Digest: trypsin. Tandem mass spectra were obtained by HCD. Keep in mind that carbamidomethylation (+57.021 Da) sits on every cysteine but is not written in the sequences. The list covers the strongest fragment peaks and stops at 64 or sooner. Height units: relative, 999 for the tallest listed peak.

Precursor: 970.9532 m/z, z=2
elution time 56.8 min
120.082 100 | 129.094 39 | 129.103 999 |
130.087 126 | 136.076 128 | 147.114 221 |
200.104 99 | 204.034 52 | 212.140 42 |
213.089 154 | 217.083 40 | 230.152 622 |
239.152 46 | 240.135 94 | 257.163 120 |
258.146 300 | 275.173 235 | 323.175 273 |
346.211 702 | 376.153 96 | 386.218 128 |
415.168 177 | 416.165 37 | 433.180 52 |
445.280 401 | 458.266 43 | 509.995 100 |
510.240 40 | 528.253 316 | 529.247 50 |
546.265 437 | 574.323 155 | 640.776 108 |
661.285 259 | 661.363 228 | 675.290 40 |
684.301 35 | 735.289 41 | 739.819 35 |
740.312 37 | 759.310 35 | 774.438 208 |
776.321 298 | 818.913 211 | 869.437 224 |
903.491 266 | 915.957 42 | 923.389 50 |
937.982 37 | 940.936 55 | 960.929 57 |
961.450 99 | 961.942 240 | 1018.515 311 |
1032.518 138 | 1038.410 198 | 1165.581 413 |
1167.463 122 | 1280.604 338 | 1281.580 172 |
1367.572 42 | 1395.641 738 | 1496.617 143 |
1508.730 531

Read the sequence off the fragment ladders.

At charge 2+, a precursor m/z of 970.9532 gives a neutral mass of 1939.892 Da.

The y series is read from the C-terminus and starts from water plus a proton (19.018):
y1 147.114: +128.096 = K
y2 275.173: +128.059 = Q
y3 346.211: +71.038 = A
y4 445.280: +99.069 = V
y5 574.323: +129.043 = E
y6 661.363: +87.040 = S
y7 774.438: +113.075 = L/I
y8 903.491: +129.053 = E
y9 1018.515: +115.024 = D
y10 1165.581: +147.066 = F
y11 1280.604: +115.023 = D
y12 1395.641: +115.037 = D
y13 1508.730: +113.089 = L/I
Remainder from the last y ion to MH+: 432.17 = a gap (residues unknown)

b ladder (N-terminus first), start = proton (1.007):
b(n) 433.180: +432.173 = a gap (residues unknown)
b(n) 546.265: +113.085 = L/I
b(n) 661.285: +115.020 = D
b(n) 776.321: +115.036 = D
b(n) 923.389: +147.068 = F
b(n) 1038.410: +115.021 = D
b(n) 1167.463: +129.053 = E
b(n) 1367.572: +200.109 = tentatively L/I + S, or T + V, order unknown
b(n) 1496.617: +129.045 = E

The steps fix <gap 432.173>LDDFDELSEVAQK, where a mass stands for residues that they leave open. Leu and Ile weigh the same, so both are written L.

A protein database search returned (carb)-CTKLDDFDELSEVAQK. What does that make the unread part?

Gap 432.173 -> (carb)-C(cam)TK (432.179)
Its calculated mass is 1939.883 Da, and the precursor gives 1939.892.

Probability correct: 0.99
Fragment matches: y(1) (147.114), y(2) (275.173), y(3) (346.211), y(4) (445.280), y(5) (574.323), y(6) (661.363), y(7) (774.438), y(8) (903.491), y(9) (1018.515), y(10) (1165.581), y(11) (1280.604), y(12) (1395.641), y(13) (1508.730), y(14)^2 (818.913), y(15)^2 (869.437), b(3) (433.180), b(4) (546.265), b(5) (661.285), b(6) (776.321), b(7) (923.389), b(8) (1038.410), b(9) (1167.463), b(10)^2 (640.776), b(11) (1367.572), b(11)^2 (684.301), b(12) (1496.617), y(1)-H2O (129.103), y(1)-NH3 (130.087), y(2)-H2O (257.163), y(2)-NH3 (258.146), b(3)-H2O (415.168), b(3)-NH3 (416.165), b(4)-H2O (528.253), b(4)-NH3 (529.247), b(6)-NH3 (759.310), b(11)-H2O^2 (675.290), b(12)-H2O^2 (739.819), b(12)-NH3^2 (740.312), precursor-H2O^2 (961.942), internal-AQ (200.104), internal-TK-H2O (212.140), internal-SE (217.083), internal-TK (230.152), internal-TKLD (458.266), imm F (120.082)